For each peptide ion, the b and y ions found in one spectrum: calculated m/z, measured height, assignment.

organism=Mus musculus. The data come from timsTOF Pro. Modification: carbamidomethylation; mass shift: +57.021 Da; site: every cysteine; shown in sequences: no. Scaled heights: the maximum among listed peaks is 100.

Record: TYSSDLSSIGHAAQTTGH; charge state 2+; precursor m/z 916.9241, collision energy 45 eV
415.19	95	y4
543.25	56	y5
554.21	73	b5
667.29	38	b6
685.33	89	y7
754.33	100	b7
879.41	64	y9
1011.46	42	b10

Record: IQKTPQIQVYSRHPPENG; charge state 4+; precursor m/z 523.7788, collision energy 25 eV
416.18	100	y4
513.23	28	y5
528.75	65	y9++
578.28	59	y10++
642.31	53	y11++
696.40	56	b6
698.85	52	y12++
790.44	78	b13++
811.41	26	y14++
893.42	92	y8
1056.49	24	y9

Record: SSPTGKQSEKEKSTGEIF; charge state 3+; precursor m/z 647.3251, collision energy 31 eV
465.23	14	y4
584.30	61	y10++
627.81	53	y11++
644.33	100	b12++
686.35	26	b7
755.89	29	y13++
781.41	42	y7
784.40	41	y14++
831.40	61	b16++
834.93	67	y15++
883.45	58	y16++
887.94	69	b17++
902.42	31	b9
910.45	6	y8
926.97	44	y17++
1038.55	12	y9

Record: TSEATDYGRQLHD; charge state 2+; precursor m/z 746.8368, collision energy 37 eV
318.13	100	b3
389.17	27	b4
490.21	86	b5
512.25	38	y4
668.35	60	y5
725.37	67	y6
768.30	35	b7
888.43	60	y7
981.43	64	b9
1003.46	75	y8
1104.51	51	y9

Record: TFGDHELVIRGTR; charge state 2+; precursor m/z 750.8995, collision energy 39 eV
333.19	78	y3
558.23	42	b5
602.37	98	y5
687.27	36	b6
701.44	61	y6
814.53	15	y7
899.43	100	b8
1080.63	15	y9